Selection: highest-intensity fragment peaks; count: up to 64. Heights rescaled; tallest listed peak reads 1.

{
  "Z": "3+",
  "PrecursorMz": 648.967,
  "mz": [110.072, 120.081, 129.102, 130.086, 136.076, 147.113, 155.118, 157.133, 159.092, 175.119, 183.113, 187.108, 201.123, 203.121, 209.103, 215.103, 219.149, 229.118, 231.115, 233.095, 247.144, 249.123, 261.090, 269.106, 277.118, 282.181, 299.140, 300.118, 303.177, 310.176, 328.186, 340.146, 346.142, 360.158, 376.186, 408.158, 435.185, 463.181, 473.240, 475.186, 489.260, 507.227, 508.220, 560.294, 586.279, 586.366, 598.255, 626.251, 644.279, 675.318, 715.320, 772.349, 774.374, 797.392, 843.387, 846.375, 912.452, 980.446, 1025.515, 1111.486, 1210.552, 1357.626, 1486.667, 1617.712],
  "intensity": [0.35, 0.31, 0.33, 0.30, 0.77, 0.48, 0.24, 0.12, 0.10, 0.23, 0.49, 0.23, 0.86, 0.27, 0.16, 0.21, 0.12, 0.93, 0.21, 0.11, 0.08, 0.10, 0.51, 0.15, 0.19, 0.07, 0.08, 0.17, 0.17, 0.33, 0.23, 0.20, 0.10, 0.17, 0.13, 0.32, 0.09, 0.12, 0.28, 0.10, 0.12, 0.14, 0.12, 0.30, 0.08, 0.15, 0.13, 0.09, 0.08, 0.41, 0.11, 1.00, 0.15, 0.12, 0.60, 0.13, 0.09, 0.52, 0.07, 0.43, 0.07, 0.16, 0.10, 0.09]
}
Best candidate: LDVMEFVMHAPSDYYK
Confidence in the match: 0.99
Modified residues: none | Chemical formula: C89H129N19O26S2 | Calculated mass: 1943.8798 Da | Explained intensity: 76% | Residues the ladder does not order: L1-D2, E5-F6, P11-S12
Fragment ions:
y1 147.113
y2 310.176
y3 473.240
y6 772.349
y7 843.387
y8 980.446
y9 1111.486
y10 1210.552
y12 1486.667
y13 1617.712
b2 229.118
b3 328.186
b12 1357.626
y1-H2O 129.102
y1-NH3 130.086
a2 201.123
int. DV-CO 187.108
int. VM-CO 203.121
int. HA 209.103
int. DV 215.103
int. FV-CO 219.149
int. VM 231.115
int. ME-CO 233.095
int. FV 247.144
int. EF-CO 249.123
int. ME 261.090
int. MH 269.106
int. EF 277.118
int. PSD 300.118
int. MHA 340.146
int. DVM 346.142
int. VME 360.158
int. EFV 376.186
int. MEF 408.158
int. PSDY 463.181
int. DVME 475.186
int. VMEF 507.227
immonium H 110.072
immonium F 120.081
immonium Y 136.076

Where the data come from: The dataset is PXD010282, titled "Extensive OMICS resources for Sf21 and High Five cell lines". Species in the dataset: Spodoptera frugiperda and Trichoplusia ni. Experimental condition: strain: Sf21; material: cells; extract: tryptic peptides, high pH reversed-phase prefractionated; method: MaxQuant Andromeda peak list, HCD FTMS. Peptides were produced with trypsin as the protease. Multiply charged fragments may be listed at their singly charged m/z, since the data were charge-deconvoluted.